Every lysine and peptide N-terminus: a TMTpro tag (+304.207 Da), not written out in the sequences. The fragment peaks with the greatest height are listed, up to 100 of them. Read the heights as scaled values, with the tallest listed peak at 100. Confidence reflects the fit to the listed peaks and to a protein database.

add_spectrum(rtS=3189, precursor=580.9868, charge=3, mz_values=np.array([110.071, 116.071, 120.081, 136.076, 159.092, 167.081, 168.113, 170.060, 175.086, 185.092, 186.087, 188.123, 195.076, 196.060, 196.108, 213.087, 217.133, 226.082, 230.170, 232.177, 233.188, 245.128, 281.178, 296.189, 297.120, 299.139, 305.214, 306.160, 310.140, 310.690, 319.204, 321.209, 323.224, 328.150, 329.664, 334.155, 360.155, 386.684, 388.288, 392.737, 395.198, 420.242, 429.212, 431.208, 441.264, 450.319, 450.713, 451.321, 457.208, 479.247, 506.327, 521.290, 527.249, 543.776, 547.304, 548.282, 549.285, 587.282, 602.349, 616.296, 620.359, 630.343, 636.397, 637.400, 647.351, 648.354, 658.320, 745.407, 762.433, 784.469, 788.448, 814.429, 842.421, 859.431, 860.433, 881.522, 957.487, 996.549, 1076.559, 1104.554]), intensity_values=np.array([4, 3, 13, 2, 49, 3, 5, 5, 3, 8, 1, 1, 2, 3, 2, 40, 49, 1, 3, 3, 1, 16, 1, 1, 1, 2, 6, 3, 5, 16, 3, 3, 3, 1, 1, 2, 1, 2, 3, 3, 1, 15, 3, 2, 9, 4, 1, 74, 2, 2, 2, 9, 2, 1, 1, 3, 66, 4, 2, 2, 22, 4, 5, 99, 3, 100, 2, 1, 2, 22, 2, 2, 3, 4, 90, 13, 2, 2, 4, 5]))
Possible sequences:
1. DEVPDPFWK - secure
Modified residues: only the fixed ones | Precursor error: +0.3 ppm | Matched intensity: 88% | Source protein: D-amino-acid oxidase (Dao, P18894) | Protein positions: 99-107 | Species: Mus musculus | Observed mass: 1739.939 Da | Stretches of unproven order: none
Ion assignments: 120.081 [Imm-F], 159.092 [Imm-W], 185.092 [int PD-CO], 213.087 [int PD], 217.133 [int PF-CO], 245.128 [int PF], 305.214 [intact tag], 306.160 [int FW-CO], 310.140 [int PDP], 310.690 [y2-NH3++], 319.204 [y2++], 334.155 [int FW], 360.155 [int DPF], 392.737 [y3++], 420.242 [b1], 431.208 [int PFW], 441.264 [y4++], 451.321 [y1], 457.208 [int PDPF], 521.290 [a2], 547.304 [y6++], 549.285 [b2], 620.359 [a3], 630.343 [b3-H2O], 637.400 [y2], 648.354 [b3], 745.407 [b4], 784.469 [y3], 842.421 [b5-H2O], 860.433 [b5], 881.522 [y4], 957.487 [b6], 996.549 [y5], 1076.559 [a7], 1104.554 [b7]

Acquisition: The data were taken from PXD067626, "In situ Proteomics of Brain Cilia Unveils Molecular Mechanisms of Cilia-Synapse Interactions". This sample is of Mus musculus origin. Recorded for this sample: extract: streptavidin-enriched biotinylated proteins; fraction: fraction 4. Protease: trypsin. The technique used to fragment the peptides was HCD.